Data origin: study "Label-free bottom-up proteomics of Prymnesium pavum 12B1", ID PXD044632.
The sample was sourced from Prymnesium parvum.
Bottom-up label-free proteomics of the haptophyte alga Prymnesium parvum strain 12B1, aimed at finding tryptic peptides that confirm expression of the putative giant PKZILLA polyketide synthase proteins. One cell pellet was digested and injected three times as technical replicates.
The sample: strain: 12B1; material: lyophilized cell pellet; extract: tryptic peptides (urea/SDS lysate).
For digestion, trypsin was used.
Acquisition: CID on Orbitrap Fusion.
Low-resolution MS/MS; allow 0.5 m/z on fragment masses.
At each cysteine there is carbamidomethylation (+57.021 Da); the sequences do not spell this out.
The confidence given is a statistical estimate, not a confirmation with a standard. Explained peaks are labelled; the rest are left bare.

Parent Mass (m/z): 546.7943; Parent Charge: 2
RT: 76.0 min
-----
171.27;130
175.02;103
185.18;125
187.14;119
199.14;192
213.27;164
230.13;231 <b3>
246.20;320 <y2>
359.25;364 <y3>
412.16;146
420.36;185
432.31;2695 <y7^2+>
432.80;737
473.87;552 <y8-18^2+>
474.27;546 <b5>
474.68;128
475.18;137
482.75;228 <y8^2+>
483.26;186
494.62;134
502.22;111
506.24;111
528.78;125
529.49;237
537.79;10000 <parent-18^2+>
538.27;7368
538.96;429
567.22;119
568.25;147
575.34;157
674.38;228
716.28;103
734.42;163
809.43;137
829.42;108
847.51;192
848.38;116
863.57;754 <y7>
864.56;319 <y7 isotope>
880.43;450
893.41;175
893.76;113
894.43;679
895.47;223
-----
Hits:
1) AGTPM[Oxidation]FLLAR [0.99]
Theoretical neutral mass: 1091.5798 Da
Mass error: -5.2 ppm
Explained intensity: 53%
Bond coverage: 5 of 9
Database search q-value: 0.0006
Protein: asparagine synthase (glutamine-hydrolyzing) (AB1Y20_021799, A0AB34JMG7)
Order not shown by the fragments: A1-G2, P4-M5, F6-L7, A9-R10